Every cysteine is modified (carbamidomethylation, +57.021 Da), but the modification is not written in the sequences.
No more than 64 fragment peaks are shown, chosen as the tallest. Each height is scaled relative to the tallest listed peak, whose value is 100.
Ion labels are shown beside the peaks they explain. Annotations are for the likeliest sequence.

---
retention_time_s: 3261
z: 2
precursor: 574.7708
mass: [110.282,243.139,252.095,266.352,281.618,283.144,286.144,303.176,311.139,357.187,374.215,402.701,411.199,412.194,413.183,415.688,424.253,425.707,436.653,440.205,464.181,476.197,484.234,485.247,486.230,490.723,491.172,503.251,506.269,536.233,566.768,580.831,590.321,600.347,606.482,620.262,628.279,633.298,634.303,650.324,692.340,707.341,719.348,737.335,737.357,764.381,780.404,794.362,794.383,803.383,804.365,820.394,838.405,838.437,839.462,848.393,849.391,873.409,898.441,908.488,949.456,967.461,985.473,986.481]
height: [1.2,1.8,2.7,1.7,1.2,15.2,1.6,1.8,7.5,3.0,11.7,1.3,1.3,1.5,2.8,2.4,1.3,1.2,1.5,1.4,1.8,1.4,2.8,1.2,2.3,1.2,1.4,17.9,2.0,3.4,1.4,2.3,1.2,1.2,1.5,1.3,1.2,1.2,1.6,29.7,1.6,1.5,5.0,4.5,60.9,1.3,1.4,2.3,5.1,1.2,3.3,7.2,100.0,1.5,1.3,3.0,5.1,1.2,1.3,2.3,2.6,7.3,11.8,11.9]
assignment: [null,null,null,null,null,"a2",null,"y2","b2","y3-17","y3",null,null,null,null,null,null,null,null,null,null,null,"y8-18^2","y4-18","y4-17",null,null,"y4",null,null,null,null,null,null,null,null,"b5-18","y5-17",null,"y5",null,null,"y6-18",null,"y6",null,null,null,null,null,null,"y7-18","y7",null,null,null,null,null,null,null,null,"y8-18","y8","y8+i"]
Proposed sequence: YFTSFEAQR, probability 99%
Molecular formula: C53H73N13O16 | Mass error: -2.4 ppm | Share of listed intensity explained: 77% | Bond coverage: 7 of 8 | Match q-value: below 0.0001 | Protein: Protein arg11, mitochondrial (arg11, P31318) | Residues: 84-92 | Species: Schizosaccharomyces pombe

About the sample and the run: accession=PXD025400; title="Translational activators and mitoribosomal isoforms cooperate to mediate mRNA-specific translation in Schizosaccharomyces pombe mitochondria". organism=Schizosaccharomyces pombe 927. Recorded for this sample: material: mitochondria; extract: anti-cMyc immunoprecipitate. Digestion enzyme: trypsin. MS instrument: timsTOF Pro.